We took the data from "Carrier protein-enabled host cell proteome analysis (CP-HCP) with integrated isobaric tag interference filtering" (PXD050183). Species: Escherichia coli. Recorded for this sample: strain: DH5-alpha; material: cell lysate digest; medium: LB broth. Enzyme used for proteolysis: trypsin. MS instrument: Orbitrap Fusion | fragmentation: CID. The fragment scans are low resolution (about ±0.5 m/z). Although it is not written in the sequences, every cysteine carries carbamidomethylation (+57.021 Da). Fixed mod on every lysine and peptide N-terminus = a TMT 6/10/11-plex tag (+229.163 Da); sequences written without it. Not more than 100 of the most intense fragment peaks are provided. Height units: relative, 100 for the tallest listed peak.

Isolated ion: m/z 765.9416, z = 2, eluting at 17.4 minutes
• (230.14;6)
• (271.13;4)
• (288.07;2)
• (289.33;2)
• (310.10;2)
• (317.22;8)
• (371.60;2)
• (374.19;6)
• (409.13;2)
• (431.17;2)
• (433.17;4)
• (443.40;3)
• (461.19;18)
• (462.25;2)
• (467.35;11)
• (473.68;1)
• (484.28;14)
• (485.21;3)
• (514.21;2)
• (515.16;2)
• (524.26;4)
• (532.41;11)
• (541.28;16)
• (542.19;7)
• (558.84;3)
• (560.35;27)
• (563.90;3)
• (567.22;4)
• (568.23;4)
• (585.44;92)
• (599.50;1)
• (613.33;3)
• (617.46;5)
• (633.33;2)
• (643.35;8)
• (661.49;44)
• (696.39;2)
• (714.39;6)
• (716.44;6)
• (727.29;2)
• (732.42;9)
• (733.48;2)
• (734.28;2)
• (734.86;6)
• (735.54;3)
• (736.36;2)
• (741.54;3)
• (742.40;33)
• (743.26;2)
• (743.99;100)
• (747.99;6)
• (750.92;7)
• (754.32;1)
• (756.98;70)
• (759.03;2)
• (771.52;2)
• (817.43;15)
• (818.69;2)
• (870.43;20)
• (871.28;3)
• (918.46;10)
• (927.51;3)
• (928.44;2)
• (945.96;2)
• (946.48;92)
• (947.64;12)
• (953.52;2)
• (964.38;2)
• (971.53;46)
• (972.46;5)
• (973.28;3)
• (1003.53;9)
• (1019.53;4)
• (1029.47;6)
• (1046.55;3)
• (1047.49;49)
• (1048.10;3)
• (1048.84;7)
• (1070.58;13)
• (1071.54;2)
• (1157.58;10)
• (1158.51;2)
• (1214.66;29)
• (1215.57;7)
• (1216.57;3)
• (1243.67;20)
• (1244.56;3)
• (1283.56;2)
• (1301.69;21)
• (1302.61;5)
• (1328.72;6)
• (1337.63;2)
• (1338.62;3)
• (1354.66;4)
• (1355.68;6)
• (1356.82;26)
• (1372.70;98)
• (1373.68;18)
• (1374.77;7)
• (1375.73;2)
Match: SGSVTVGETPVIR
Probability correct: 99%
Not ruled out: nothing close
Theoretical neutral mass: 1529.8616 Da; Matched intensity: 65%; Cleavages seen: 10 of 12; From protein: PTS system glucose-specific EIIA component (crr, P69783); Position in protein: 154-166; Measured neutral mass: 1529.869 Da; Specificity: one end was not made by the enzyme; Order not shown by the fragments: V6-G7, P10-V11
Ions assigned: 585.44 is y5; 946.48 is b8; 756.98 is precursor-H2O++; 1047.49 is b9; 971.53 is y9; 661.49 is b5; 742.40 is b6-H2O; 1214.66 is y12; 560.35 is b4; 1356.82 is b12; 870.43 is y8; 1243.67 is b11; 461.19 is b3; 817.43 is b7; 484.28 is y4; 1070.58 is y10; 947.64 is b8 isotope; 532.41 is a4; 467.35 is y4-NH3; 918.46 is a8; 1157.58 is y11; 732.42 is a6; 317.22 is b1; 643.35 is b5-H2O; 1215.57 is y12 isotope; 714.39 is y6; 374.19 is b2; 1029.47 is b9-H2O; 1328.72 is a12; 972.46 is y9 isotope; 1019.53 is a9; 433.17 is a3; 568.23 is y5-NH3; 271.13 is y2-NH3; 1244.56 is b11 isotope; 871.28 is y8 isotope; 485.21 is y4 isotope; 953.52 is y9-H2O; 288.07 is y2; 743.26 is b6-H2O isotope; 633.33 is a5; 1071.54 is y10 isotope; 1158.51 is y11 isotope; 462.25 is b3 isotope; 696.39 is y6-H2O